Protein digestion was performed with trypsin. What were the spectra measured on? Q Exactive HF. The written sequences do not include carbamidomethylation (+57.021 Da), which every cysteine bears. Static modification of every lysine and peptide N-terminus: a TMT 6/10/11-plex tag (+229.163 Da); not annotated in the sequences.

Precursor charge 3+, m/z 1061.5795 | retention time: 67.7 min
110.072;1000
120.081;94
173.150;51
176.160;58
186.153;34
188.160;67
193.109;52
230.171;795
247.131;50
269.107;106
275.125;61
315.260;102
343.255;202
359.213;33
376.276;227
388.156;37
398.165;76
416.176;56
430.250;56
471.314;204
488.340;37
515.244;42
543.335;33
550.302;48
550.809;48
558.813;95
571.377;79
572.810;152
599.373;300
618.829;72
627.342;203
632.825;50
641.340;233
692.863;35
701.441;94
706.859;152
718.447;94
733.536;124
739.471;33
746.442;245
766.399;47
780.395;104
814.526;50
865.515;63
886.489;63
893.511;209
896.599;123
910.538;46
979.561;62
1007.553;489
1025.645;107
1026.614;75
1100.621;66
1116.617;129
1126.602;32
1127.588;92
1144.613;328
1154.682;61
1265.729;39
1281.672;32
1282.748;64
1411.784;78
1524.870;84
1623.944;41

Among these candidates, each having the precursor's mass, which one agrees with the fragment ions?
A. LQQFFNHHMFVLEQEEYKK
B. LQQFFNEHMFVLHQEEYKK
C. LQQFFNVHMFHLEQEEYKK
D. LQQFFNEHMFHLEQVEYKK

LQQFFNHHMFVLEQEEYKK, listed as A. How many b and y ions does each candidate match? 21 for A, 12 for B, 14 for C and 10 for D.

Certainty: secure, 99%
Peak labels: y1 376.276; y2 733.536; y3 896.599; y4 1025.645; y5 1154.682; y6 1282.748; y7 1411.784; y8 1524.870; y9 1623.944; b1 343.255; b2 471.314; b3 599.373; b4 746.442; b5 893.511; b6 1007.553; b7 1144.613; b7^2 572.810; b8 1281.672; b8^2 641.340; b9^2 706.859; b10^2 780.395; b7-18 1126.602; b7-17 1127.588; b8-17^2 632.825; a1 315.260; a3 571.377; a4 718.447; a5 865.515; a6 979.561; a7 1116.617; int HH-28 247.131; int HM 269.107; int HH 275.125; int HMF 416.176; int HMFV 515.244; imm(H) 110.072; imm(F) 120.081; tag ion 230.171